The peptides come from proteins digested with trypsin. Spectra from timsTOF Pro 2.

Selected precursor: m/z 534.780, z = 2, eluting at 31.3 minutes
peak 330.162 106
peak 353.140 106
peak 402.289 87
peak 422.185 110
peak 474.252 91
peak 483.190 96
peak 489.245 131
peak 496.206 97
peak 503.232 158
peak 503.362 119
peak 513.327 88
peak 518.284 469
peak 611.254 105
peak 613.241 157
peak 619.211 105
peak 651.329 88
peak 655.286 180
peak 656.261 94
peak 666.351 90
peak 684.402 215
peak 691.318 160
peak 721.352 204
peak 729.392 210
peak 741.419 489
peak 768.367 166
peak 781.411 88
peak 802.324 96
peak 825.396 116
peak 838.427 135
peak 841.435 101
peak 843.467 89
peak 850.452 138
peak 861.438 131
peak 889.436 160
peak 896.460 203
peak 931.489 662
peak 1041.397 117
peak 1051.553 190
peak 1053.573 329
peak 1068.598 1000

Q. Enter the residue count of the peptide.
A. 10 residues.

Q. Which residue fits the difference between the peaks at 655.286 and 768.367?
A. Observed difference: 113.081. Matching residue: leucine or isoleucine (L/I). Residue mass: 113.084.

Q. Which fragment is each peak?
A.
- y5, 513.327
- y7, 684.402
- y8, 741.419
- y9, 931.489
- b6, 655.286
- b7, 768.367
- b8, 825.396

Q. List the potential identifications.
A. HW(+3.99)GGNVLGPK
Est. probability: 90%